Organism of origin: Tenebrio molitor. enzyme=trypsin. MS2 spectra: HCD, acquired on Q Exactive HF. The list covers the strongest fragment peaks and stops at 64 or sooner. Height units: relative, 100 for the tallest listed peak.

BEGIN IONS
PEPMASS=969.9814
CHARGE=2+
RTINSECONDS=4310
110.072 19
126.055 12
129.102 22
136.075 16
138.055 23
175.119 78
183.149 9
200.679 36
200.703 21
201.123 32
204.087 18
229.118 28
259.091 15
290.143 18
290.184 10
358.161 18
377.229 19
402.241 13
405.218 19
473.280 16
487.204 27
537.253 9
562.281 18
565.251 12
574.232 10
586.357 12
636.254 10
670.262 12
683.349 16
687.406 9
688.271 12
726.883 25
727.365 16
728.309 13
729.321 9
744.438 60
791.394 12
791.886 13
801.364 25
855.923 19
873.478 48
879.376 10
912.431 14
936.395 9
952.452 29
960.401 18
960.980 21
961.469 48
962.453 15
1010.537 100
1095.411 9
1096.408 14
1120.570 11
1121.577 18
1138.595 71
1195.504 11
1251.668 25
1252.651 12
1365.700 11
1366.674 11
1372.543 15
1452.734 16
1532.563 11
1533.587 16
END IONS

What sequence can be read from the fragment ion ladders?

Precursor m/z 969.9814, charge 2+, neutral mass 1937.948 Da.

y ladder from the C-terminus, baseline water + proton = 19.018:
y1 175.119: +156.101 = R
y3 402.241: +227.122 = maybe A + R, or L/I + N, or Q + V; order not shown
y4 473.280: +71.039 = A
y5 586.357: +113.077 = L/I
y6 687.406: +101.049 = T
y7 744.438: +57.032 = G
y8 873.478: +129.040 = E
y9 1010.537: +137.059 = H
y10 1138.595: +128.058 = Q
y11 1251.668: +113.073 = L/I
y12 1365.700: +114.032 = N
y13 1452.734: +87.034 = S
Remaining mass between the last y ion and MH+: 486.22 = an unassigned stretch

b series, reading in from the N-terminus, initial value a proton (1.007):
b2 229.118: +228.111 = maybe D + L/I, or E + V, or M + P; order not shown
b3 358.161: +129.043 = E
b4 487.204: +129.043 = E
b5 574.232: +87.028 = S
b6 688.271: +114.039 = N
b7 801.364: +113.093 = L/I

Putting the steps together: {228.111}EESNLQHEGTLA{227.122}R. This is not a full sequence. Any L could be I.

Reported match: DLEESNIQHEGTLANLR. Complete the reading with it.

DL accounts for the 228.111 gap (calc. 228.111).
NL accounts for the 227.122 gap (calc. 227.127).
Its calculated mass is 1937.944 Da, and the precursor gives 1937.948.

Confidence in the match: 99%
Fragment ions: 1010.54 is y(9)+, 175.12 is y(1)+, 1138.60 is y(10)+, 744.44 is y(7)+, 873.48 is y(8)+, 961.47 is precursor-NH3++, 201.12 is a(2)+, 229.12 is b(2)+, 487.20 is b(4)+, 726.88 is y(13)++, 801.36 is b(7)+, 1251.67 is y(11)+, 960.98 is precursor-H2O++, 110.07 is imm(H), 855.92 is y(15)++, 358.16 is b(3)+, 1121.58 is y(10)-NH3+, 1452.73 is y(13)+, 473.28 is y(4)+, 259.09 is internal-EE, 402.24 is y(3)+, 586.36 is y(5)+, 688.27 is b(6)+, 791.39 is y(14)++, 670.26 is b(6)-H2O+, 1195.50 is b(10)+, 1365.70 is y(12)+, 1120.57 is y(10)-H2O+, 574.23 is b(5)+, 687.41 is y(6)+